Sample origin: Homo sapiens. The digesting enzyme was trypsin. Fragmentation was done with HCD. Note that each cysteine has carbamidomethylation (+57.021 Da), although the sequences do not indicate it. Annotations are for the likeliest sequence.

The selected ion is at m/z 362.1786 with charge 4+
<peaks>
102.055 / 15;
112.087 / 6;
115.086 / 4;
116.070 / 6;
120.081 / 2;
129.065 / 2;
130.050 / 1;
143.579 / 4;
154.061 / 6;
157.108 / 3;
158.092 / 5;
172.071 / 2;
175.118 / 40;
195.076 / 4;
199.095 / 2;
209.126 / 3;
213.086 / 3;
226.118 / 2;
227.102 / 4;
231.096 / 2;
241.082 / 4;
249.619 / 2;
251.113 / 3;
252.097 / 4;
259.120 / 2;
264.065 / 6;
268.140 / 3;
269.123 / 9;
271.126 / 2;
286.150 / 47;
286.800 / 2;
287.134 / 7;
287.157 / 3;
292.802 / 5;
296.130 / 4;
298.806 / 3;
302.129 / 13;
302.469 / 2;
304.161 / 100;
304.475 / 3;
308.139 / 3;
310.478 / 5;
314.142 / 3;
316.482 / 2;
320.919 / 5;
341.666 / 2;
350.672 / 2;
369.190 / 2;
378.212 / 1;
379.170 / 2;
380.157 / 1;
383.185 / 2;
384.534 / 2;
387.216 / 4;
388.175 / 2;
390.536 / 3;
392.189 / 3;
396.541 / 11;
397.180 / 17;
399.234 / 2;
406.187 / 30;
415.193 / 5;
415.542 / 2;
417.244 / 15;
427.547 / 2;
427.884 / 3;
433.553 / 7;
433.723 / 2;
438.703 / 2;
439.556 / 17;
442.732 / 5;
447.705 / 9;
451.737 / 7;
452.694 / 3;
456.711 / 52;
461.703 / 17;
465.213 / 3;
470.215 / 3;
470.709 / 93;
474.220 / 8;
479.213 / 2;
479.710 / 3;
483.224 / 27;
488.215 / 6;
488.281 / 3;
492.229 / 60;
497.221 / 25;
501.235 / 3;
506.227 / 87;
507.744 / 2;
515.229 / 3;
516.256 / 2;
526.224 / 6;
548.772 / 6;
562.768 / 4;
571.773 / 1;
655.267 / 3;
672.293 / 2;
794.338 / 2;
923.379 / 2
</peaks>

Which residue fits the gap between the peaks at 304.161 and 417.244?
Gap: 113.083 | Match: leucine or isoleucine (L/I) | Residue mass: 113.084

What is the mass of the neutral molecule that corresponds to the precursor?
1444.685 Da, from (m/z − 1.00728) × 4.

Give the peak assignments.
[(175.118, "y1+"), (304.161, "y2+"), (417.244, "y3+"), (209.126, "y3++"), (488.281, "y4+"), (387.216, "y6++"), (451.737, "y7++"), (516.256, "y8++"), (396.541, "y9+++"), (439.556, "y10+++"), (415.193, "b3+"), (479.710, "b7++"), (515.229, "b8++"), (571.773, "b9++"), (157.108, "y1-H2O+"), (158.092, "y1-NH3+"), (286.150, "y2-H2O+"), (287.134, "y2-NH3+"), (143.579, "y2-H2O++"), (399.234, "y3-H2O+"), (378.212, "y6-H2O++"), (442.732, "y7-H2O++"), (507.744, "y8-NH3++"), (241.082, "b2-H2O+"), (397.180, "b3-H2O+"), (199.095, "b3-H2O++"), (526.224, "b4-H2O+"), (655.267, "b5-H2O+"), (406.187, "b6-H2O++"), (470.709, "b7-H2O++"), (506.227, "b8-H2O++"), (562.768, "b9-H2O++"), (102.055, "a1+"), (231.096, "a2+"), (112.087, "imm(R-NH3)")]

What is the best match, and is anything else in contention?
  EEREEREALER - 99%

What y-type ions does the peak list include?
y1, y2, y3, y4, y6, y7, y8, y9 and y10.

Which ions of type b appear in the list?
b3, b7, b8 and b9.

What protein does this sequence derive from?
UBX domain-containing protein 1 (UBXN1, Q04323), residues 110 to 120.

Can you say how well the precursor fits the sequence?
The theoretical m/z is 362.1799, which gives an error of -3.7 ppm.